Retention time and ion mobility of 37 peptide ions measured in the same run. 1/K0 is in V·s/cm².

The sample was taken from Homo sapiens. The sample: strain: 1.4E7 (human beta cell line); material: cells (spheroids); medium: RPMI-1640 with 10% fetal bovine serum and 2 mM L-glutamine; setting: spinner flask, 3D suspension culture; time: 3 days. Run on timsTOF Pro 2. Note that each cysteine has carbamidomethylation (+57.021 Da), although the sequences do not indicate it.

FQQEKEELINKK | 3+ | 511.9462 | 9.1 min | 0.776
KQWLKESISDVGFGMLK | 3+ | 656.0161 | 33.7 min | 0.847
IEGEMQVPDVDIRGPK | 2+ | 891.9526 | 26.8 min | 1.141
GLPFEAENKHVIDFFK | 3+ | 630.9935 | 34.5 min | 0.898
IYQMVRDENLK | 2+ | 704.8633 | 16.3 min | 0.978
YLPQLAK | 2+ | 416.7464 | 18.9 min | 0.756
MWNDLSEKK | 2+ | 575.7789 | 13.9 min | 0.881
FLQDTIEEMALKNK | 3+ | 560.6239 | 33.2 min | 0.844
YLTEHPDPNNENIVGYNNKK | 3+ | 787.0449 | 16.1 min | 0.911
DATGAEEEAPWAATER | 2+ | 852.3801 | 23.8 min | 1.042
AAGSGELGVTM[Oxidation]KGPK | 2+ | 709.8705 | 9.6 min | 1.013
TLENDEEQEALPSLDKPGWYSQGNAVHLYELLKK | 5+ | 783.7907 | 37.0 min | 0.992
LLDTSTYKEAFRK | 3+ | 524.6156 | 19.3 min | 0.796
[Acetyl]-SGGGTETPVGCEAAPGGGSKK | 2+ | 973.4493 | 11.5 min | 1.152
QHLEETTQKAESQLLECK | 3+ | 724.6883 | 19.6 min | 0.970
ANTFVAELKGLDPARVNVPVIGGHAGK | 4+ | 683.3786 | 34.9 min | 0.948
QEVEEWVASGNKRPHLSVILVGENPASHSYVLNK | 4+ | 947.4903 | 31.2 min | 1.125
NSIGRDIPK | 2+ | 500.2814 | 9.6 min | 0.814
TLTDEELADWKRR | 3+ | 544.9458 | 21.2 min | 0.794
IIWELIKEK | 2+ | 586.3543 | 31.9 min | 0.910
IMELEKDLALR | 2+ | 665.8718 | 29.9 min | 0.986
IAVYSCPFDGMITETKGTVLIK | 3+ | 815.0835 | 36.8 min | 1.044
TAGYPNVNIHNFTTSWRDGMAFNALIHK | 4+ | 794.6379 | 37.4 min | 0.979
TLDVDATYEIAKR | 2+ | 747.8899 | 23.2 min | 1.053
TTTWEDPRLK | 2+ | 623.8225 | 16.8 min | 0.924
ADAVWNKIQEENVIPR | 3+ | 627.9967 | 31.1 min | 0.880
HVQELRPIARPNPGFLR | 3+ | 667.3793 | 20.7 min | 0.907
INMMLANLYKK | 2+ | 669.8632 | 30.3 min | 0.998
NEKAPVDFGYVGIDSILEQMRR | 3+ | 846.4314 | 41.7 min | 1.074
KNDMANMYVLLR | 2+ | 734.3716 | 32.5 min | 0.980
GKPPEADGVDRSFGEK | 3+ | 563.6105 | 11.1 min | 0.769
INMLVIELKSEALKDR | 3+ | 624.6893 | 33.6 min | 0.887
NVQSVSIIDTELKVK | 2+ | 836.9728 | 30.1 min | 1.135
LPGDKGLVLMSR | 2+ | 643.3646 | 24.7 min | 0.951
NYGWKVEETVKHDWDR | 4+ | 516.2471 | 23.5 min | 0.776
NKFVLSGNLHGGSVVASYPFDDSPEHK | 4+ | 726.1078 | 29.0 min | 1.004
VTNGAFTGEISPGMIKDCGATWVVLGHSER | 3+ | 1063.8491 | 35.6 min | 1.212